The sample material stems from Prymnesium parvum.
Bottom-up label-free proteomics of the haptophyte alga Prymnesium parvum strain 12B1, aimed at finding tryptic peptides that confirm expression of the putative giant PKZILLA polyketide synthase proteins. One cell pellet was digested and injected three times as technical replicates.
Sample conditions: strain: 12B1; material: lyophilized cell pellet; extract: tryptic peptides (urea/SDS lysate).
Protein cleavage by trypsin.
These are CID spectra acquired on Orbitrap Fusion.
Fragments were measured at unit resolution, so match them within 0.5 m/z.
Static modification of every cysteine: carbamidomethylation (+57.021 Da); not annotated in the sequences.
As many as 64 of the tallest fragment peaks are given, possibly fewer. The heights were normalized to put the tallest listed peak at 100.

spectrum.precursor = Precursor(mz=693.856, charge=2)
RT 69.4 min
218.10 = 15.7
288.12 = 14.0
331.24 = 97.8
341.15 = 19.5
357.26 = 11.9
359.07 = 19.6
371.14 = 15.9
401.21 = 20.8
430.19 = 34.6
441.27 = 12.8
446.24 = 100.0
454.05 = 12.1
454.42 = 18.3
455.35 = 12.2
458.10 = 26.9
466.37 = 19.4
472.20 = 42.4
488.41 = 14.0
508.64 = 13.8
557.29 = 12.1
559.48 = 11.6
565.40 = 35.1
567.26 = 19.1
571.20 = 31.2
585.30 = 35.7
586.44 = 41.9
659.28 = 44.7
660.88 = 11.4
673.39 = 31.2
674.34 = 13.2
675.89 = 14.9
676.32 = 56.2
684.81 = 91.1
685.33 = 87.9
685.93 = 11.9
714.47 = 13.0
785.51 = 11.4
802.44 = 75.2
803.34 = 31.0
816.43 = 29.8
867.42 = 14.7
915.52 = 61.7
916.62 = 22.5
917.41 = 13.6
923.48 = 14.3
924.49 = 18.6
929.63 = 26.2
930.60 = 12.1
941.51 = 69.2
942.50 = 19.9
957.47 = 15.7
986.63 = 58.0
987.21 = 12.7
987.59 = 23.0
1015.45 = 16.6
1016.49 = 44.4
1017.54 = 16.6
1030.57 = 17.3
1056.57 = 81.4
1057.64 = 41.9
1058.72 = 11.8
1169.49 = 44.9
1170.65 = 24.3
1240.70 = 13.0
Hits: {"LSEAAIENIDPSK": "99%"}
Chemical formula: C59H99N15O23
Calculated monoisotopic mass: 1385.7038 Da
Explained intensity: 49%
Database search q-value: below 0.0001
Source protein: RCC1-like domain-containing protein (AB1Y20_016572, A0AB34IDR3)
Protein positions: 756-768
Species: Prymnesium parvum
Assigned peaks: 331.24 y3, 446.24 y4, 559.48 y5, 673.39 y6, 802.44 y7, 915.52 y8, 986.63 y9, 401.21 b4, 472.20 b5, 585.30 b6, 714.47 b7, 941.51 b9, 1056.57 b10, 1240.70 b12, 567.26 b6-H2O, 923.48 b9-H2O, 924.49 b9-NH3, 684.81 prec-H2O^2, 674.34 y6 isotope, 803.34 y7 isotope, 916.62 y8 isotope, 942.50 b9 isotope